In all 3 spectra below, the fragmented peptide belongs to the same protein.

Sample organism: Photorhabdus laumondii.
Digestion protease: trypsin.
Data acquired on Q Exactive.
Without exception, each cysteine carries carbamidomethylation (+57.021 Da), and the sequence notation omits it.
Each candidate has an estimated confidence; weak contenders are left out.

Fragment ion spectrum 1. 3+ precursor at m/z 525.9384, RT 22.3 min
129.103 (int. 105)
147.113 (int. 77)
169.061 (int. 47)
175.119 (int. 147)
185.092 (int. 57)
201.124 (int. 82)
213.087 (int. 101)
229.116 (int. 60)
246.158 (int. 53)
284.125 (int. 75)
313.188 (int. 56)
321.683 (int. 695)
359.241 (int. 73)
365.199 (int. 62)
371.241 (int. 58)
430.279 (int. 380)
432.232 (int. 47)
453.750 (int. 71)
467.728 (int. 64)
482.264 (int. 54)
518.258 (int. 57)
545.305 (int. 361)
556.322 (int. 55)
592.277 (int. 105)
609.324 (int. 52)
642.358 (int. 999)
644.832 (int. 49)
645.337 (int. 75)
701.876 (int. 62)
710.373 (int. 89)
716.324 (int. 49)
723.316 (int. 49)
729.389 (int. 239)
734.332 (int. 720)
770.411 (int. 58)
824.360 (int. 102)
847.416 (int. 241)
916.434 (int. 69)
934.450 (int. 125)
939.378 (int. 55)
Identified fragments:
642.358	y(6)
734.332	b(8)
321.683	y(6) 2+
430.279	y(4)
545.305	y(5)
847.416	b(9)
729.389	y(7)
175.119	y(1)
934.450	b(10)
213.087	int. PD
201.124	int. LS
284.125	int. PDA
359.241	y(3)
916.434	b(10)-H2O
467.728	b(10) 2+
365.199	y(7) 2+
229.116	int. DL
185.092	int. SP
518.258	b(6)
246.158	y(2)
716.324	b(8)-H2O
Proposed peptide: KGSASSTDLSPDAIAR
Confidence: near certain

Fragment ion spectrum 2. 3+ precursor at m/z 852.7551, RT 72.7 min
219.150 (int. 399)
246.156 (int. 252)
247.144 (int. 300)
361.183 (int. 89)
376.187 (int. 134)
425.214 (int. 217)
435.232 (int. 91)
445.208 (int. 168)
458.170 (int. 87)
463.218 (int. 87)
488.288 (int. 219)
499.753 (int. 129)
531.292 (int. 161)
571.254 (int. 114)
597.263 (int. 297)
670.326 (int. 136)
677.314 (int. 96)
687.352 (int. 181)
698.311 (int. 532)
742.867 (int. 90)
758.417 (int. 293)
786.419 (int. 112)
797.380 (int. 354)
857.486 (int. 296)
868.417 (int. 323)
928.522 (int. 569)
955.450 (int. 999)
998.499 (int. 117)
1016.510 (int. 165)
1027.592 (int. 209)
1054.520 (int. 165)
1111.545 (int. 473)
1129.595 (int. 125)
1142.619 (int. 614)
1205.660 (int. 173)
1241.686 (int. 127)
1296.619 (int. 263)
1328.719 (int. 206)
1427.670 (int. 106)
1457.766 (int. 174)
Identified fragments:
955.450	y(9)
698.311	y(6)
1111.545	y(11)
797.380	y(7)
868.417	y(8)
597.263	y(5)
1296.619	y(13)
425.214	y(3)
687.352	b(7)
1016.510	b(10)
1054.520	y(10)
670.326	b(7)-NH3
1129.595	b(11)
998.499	b(10)-H2O
571.254	b(6)-NH3
786.419	b(8)
1427.670	y(14)
458.170	b(5)-NH3
Proposed peptide: QMGTGLVVTELMGQGVSAVTGDYSR
Confidence: near certain
Likely interfering peptide: FVESVDVAVNLGIDAR (2+, m/z 852.45): y(2) 246.156, b(2) 247.144, y(3) 361.183, b(3) 376.187, b(4) 463.218, y(5) 531.292, b(6) 677.314, y(7) 758.417, y(8) 857.486, y(9) 928.522, y(10) 1027.592, y(11) 1142.619, y(12) 1241.686, y(13) 1328.719, y(14) 1457.766

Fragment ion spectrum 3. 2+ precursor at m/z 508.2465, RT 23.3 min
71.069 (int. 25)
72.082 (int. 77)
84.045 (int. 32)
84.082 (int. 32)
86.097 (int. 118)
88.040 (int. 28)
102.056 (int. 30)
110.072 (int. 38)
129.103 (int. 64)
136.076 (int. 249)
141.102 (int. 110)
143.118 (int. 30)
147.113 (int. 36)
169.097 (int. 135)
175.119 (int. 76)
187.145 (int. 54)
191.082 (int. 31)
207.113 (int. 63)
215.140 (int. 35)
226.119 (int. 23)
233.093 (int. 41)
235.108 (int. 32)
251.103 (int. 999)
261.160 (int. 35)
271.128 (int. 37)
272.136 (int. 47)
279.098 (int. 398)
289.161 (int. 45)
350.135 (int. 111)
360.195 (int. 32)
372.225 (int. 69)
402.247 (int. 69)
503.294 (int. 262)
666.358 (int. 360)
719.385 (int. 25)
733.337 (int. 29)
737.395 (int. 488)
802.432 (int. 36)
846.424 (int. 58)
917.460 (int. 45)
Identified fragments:
251.103	a(2)
737.395	y(6)
279.098	b(2)
666.358	y(5)
503.294	y(4)
136.076	immonium Y
86.097	immonium L/I
350.135	b(3)
175.119	y(1)
402.247	y(3)
207.113	int. YA-CO
187.145	int. TI-CO
272.136	y(2)-NH3
289.161	y(2)
215.140	int. TI
360.195	y(6)-H2O 2+
235.108	int. YA
88.040	a(1)
719.385	y(6)-H2O
Proposed peptide: DYAYTINR
Confidence: near certain

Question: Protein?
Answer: Metalloprotease PmbA (pmbA, A0A6L9JWN0).

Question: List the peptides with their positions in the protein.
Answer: KGSASSTDLSPDAIAR (72-87), DYAYTINR (200-207), QMGTGLVVTELMGQGVSAVTGDYSR (362-386).

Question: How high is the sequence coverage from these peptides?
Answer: covered=49; length=446 residues; coverage=11%